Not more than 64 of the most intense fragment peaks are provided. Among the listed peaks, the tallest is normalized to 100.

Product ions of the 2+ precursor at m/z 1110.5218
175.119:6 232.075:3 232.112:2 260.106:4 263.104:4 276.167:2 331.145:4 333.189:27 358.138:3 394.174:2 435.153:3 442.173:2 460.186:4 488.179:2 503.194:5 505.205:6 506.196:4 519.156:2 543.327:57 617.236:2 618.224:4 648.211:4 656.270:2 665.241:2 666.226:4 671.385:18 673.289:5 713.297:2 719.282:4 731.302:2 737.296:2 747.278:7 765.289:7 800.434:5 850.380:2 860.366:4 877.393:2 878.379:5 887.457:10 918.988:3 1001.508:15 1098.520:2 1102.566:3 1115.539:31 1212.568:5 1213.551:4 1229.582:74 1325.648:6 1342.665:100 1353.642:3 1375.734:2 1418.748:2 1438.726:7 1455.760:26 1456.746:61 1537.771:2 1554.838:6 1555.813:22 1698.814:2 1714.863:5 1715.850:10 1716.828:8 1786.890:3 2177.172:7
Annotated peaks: y1 +R at 175.119 | y2 +T at 276.167 | y3 +G at 333.189 | y5 +PI at 543.327 | y6 +Q at 671.385 | y7 +E at 800.434 | y8 +S at 887.457 | y9 +N at 1001.508 | y10 +N at 1115.539 | y11 +N at 1229.582 | y12 +L at 1342.665 | y13 +I at 1455.760 | y14 +V at 1554.838 | y15 +C[+57.0215] at 1714.863 | b2 +FD at 263.104 | b4 +GN[+0.9840] at 435.153 | b5 +A at 506.196 | b6 +C[+57.0215] at 666.226 | b7 +V at 765.289 | b8 +I at 878.379 | y10-NH3 at 1098.520 | y11-NH3 at 1212.568 | y12-NH3 at 1325.648 | y13-NH3 at 1438.726 | b5-H2O at 488.179 | b6-H2O at 648.211 | b7-H2O at 747.278 | b8-H2O at 860.366 | a7 at 737.296 | a8 at 850.380 | int. AC[+57.0215] at 232.075 | int. C[+57.0215]V-CO at 232.112 | int. C[+57.0215]V at 260.106 | int. AC[+57.0215]V at 331.145
Ranking:
  FDGN[+0.9840]AC[+57.0215]VILNNNSEQPIGTR (0.75)
Measured neutral mass: 2219.029 Da

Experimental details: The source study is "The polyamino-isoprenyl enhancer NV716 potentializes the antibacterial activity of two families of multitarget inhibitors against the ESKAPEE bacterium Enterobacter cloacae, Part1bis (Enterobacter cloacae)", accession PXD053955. Sample origin: Enterobacter cloacae. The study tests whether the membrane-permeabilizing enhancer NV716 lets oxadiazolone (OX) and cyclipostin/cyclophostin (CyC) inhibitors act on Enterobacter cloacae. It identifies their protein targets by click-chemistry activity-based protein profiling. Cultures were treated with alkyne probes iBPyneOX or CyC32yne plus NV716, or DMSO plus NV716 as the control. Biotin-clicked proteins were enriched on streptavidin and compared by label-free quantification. Protease used: trypsin. Instrument: Q Exactive Plus. Fragments with a clear isotope pattern were recalculated as singly charged ions.